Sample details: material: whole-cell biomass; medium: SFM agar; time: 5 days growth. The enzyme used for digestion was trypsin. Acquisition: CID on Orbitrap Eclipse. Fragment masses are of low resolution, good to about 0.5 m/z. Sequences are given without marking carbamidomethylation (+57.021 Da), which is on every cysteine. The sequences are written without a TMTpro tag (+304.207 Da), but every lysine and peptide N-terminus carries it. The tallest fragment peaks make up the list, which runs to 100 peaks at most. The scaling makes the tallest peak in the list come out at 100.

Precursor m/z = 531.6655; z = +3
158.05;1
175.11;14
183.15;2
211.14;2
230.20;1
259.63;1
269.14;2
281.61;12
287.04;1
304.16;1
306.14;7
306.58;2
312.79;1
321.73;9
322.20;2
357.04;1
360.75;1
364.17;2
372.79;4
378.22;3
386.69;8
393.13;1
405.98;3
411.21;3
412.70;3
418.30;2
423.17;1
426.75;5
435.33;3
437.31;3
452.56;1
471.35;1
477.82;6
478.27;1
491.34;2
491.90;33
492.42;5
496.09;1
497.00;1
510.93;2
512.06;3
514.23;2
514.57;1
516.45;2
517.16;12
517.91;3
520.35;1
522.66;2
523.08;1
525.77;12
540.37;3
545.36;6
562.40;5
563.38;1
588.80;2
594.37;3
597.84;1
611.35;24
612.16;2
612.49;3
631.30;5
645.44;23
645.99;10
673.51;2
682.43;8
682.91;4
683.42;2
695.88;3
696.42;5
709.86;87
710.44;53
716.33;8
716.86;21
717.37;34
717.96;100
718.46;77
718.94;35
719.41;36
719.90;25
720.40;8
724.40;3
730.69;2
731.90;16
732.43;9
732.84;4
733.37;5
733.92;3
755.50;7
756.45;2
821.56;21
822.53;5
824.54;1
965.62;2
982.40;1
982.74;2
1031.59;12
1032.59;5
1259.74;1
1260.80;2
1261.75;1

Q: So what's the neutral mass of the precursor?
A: The neutral mass is 1591.975 Da, from (m/z − 1.00728) × 3.

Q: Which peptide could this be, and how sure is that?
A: TRPLPLPPLER (confidence 0.99)

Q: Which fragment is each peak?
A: y1 175.11, b2^2+ 281.61, y5^2+ 306.14, a1 378.22, b4^2+ 386.69, y7^2+ 411.21, b5^2+ 435.33, b6^2+ 491.90, y4 514.23, p-18^3+ 525.77, b7^2+ 540.37, b2-17 545.36, b2 562.40, b2 isotope 563.38, y5 611.35, y5 isotope 612.16, b9^2+ 645.44, b10^2+ 709.86, y6 724.40, b4-17 755.50, b4-17 isotope 756.45, y7 821.56, y7 isotope 822.53, b6-17 965.62, b6 982.74, y9 1031.59, y9 isotope 1032.59